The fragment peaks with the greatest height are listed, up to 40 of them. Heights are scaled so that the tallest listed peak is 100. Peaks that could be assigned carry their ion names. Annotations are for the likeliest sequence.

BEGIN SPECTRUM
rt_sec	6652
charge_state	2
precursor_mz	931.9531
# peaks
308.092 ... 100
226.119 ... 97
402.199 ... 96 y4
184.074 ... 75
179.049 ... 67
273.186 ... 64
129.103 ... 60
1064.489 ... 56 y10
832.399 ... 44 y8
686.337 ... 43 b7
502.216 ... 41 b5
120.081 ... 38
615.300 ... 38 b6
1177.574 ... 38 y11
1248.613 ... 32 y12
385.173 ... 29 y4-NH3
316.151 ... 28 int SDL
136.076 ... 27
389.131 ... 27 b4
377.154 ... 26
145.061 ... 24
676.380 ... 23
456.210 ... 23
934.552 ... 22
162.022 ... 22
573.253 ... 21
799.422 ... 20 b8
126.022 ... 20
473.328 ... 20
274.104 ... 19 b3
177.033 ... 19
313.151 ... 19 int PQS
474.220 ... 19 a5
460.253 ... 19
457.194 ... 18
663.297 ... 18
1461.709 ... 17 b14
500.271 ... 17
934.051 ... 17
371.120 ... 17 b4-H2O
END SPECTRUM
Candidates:
* ADSDLLALMTGKMNPQSA | 0.90
Monoisotopic mass: 1861.8914 Da
Matched intensity: 41%
Cleavages seen: 8 of 17
Organism: Mus musculus
Neutral mass: 1861.892 Da
Residues whose order the peaks leave open: A1-S3, M9-T10, G11-N14, P15-A18

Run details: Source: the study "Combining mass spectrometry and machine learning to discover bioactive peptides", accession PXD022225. This sample is of Mus musculus origin. Recorded for this sample: material: liver; strain: C57BL/KS; genotype: Lepr db/+; health: lean control; time: age 15 weeks. There was no protease digestion in this experiment. The fragmentation method was HCD.